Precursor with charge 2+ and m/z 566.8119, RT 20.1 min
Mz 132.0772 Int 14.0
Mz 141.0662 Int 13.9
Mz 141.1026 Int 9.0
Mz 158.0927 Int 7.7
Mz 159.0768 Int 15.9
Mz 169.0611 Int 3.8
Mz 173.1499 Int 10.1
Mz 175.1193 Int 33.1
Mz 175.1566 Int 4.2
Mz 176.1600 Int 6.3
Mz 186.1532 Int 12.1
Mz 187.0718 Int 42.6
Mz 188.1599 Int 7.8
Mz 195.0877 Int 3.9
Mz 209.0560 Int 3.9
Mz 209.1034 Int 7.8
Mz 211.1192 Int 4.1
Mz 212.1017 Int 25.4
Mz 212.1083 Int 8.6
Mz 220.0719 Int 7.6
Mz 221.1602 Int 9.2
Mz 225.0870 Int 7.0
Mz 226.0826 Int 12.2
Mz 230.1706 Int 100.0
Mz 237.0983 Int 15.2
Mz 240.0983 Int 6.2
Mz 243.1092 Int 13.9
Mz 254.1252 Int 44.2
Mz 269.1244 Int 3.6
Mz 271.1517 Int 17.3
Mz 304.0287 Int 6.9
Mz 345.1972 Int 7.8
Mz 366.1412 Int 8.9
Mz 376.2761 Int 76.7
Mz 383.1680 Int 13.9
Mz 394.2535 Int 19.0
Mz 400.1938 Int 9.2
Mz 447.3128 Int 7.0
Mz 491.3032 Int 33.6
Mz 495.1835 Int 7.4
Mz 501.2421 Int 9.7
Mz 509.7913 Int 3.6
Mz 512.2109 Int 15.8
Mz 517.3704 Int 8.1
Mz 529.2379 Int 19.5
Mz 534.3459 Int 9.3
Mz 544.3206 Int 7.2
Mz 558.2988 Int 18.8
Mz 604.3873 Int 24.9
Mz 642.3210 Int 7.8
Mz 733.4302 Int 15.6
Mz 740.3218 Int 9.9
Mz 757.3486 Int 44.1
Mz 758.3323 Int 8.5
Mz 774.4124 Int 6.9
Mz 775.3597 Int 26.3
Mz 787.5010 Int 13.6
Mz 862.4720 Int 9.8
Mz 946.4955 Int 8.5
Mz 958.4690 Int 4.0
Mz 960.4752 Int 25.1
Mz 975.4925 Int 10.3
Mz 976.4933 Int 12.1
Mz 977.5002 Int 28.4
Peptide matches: {"NREELDK[TMT6plex]": 0.99}
Mods: a TMT 6/10/11-plex tag on K7
Theoretical neutral mass: 1131.6087 Da
Mass error: +0.5 ppm
Bonds covered: 6 of 6
Observed mass: 1131.609 Da
Stretches of unproven order: none
Interpreted peaks:
cleaved tag	230.17
b2-NH3	254.13
b2	271.15
y1	376.28
b3-NH3	383.17
b3	400.19
y2	491.30
a4	501.24
y6++	509.79
b4-NH3	512.21
b4	529.24
p-NH3++	558.30
y3	604.39
b5	642.32
y4	733.43
b6-NH3	740.32
b6	757.35
y5	862.47

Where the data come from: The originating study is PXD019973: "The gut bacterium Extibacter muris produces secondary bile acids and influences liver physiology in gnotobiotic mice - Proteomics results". The sample under study is from Mus musculus. Sample conditions: material: liver. The protease used was trypsin. What were the spectra measured on? Q Exactive HF.